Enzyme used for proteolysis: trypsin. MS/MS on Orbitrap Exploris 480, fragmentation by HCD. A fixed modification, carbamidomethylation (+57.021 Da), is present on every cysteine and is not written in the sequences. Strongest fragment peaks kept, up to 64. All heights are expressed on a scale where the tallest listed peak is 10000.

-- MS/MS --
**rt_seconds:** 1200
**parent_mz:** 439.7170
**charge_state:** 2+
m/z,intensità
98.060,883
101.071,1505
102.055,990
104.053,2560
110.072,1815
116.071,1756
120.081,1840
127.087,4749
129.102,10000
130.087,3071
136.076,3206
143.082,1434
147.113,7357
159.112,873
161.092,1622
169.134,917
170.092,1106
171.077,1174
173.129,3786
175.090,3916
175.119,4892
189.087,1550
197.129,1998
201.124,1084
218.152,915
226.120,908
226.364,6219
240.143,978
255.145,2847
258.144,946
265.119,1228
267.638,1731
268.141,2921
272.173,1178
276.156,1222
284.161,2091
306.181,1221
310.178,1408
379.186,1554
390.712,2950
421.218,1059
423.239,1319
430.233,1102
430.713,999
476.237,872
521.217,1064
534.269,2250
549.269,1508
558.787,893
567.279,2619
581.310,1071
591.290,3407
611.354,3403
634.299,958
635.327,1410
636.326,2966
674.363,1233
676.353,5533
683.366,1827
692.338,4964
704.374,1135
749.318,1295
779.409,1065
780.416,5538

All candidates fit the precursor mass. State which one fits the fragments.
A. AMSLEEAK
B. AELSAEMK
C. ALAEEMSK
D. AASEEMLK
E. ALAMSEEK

Candidate A, AMSLEEAK. Tally of matched b and y ions: 4 for A, 1 for B, 1 for C, 2 for D and 2 for E.

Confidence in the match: 0.98
Annotated peaks:
147.113  y1
218.152  y2
476.237  y4
676.353  y6
129.102  y1-18
130.087  y1-17
201.124  y2-17
175.090  a2
430.713  parent-18^2
102.055  immonium E
104.053  immonium M